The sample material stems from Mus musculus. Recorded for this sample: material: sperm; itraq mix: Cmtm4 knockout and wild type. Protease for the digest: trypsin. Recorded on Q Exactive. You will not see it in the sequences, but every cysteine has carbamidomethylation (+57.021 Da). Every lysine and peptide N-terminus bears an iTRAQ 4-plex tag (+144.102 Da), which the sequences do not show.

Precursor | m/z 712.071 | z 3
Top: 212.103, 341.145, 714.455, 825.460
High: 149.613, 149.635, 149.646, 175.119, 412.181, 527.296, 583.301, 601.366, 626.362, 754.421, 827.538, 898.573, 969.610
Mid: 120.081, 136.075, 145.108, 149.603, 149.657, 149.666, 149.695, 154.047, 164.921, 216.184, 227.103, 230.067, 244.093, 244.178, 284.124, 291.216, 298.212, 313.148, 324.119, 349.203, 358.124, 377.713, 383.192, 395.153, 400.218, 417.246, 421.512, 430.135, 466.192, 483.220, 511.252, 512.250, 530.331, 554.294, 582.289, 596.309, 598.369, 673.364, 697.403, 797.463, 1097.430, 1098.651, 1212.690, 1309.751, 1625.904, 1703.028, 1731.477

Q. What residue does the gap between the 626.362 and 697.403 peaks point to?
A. It works out to 71.041, which fits alanine (A) (residue mass 71.037).

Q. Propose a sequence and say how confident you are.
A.
- VPEGVAGAPNEAALLALIER: near certain

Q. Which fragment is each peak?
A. {"145.108": "whole tag", "175.119": "y1", "212.103": "internal-PN", "216.184": "a1", "227.103": "internal-PE", "244.093": "internal-NE", "244.178": "b1", "284.124": "internal-PEG", "298.212": "internal-ALL", "341.145": "internal-PNE", "383.192": "internal-PEGV", "400.218": "y3-NH3", "412.181": "internal-APNE", "417.246": "y3", "483.220": "internal-PNEAA", "511.252": "internal-PEGVAG", "527.296": "b4", "530.331": "y4", "598.369": "a5", "601.366": "y5", "626.362": "b5", "697.403": "b6", "714.455": "y6", "754.421": "b7", "797.463": "a8", "825.460": "b8", "827.538": "y7", "898.573": "y8", "969.610": "y9", "1098.651": "y10", "1212.690": "y11", "1309.751": "y12"}

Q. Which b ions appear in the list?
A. b1, b4, b5, b6, b7 and b8.